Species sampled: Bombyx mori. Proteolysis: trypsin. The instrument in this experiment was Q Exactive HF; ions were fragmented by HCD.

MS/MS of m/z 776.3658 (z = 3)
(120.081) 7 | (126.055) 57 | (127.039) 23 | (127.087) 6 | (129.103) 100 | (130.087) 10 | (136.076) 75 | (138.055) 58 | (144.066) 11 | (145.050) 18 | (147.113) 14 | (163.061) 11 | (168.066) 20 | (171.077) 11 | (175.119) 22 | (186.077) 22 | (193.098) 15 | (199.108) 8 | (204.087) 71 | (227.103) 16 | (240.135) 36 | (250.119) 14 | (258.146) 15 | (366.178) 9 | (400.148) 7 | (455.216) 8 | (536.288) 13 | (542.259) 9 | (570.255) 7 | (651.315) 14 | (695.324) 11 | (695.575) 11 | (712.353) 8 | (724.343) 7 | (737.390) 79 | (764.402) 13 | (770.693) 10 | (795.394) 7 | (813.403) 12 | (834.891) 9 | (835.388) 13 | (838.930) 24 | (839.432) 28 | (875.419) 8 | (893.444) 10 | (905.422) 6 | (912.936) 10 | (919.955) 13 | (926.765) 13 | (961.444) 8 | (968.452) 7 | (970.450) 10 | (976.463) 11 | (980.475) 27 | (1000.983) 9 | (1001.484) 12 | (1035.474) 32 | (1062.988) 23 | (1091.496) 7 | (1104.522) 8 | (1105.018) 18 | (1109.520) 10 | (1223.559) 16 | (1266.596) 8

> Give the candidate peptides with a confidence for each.
KEPEIDTYQNESEIDTC[Carbamidomethyl]KK (99%)

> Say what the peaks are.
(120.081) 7 none | (126.055) 57 none | (127.039) 23 none | (127.087) 6 none | (129.103) 100 y1-18 | (130.087) 10 y1-17 | (136.076) 75 Y immonium | (138.055) 58 none | (144.066) 11 none | (145.050) 18 none | (147.113) 14 y1 | (163.061) 11 none | (168.066) 20 none | (171.077) 11 none | (175.119) 22 none | (186.077) 22 none | (193.098) 15 none | (199.108) 8 none | (204.087) 71 none | (227.103) 16 none | (240.135) 36 b2-18 | (250.119) 14 none | (258.146) 15 b2 | (366.178) 9 none | (400.148) 7 none | (455.216) 8 int. PEID | (536.288) 13 y4 | (542.259) 9 none | (570.255) 7 none | (651.315) 14 y5 | (695.324) 11 b6-17 | (695.575) 11 none | (712.353) 8 b6 | (724.343) 7 none | (737.390) 79 none | (764.402) 13 y6 | (770.693) 10 precursor-17^3 | (795.394) 7 b7-18 | (813.403) 12 b7 | (834.891) 9 none | (835.388) 13 none | (838.930) 24 none | (839.432) 28 none | (875.419) 8 none | (893.444) 10 y7 | (905.422) 6 none | (912.936) 10 none | (919.955) 13 none | (926.765) 13 none | (961.444) 8 none | (968.452) 7 none | (970.450) 10 none | (976.463) 11 b8 | (980.475) 27 y8 | (1000.983) 9 none | (1001.484) 12 none | (1035.474) 32 y17^2 | (1062.988) 23 none | (1091.496) 7 none | (1104.522) 8 b9 | (1105.018) 18 none | (1109.520) 10 y9 | (1223.559) 16 y10 | (1266.596) 8 none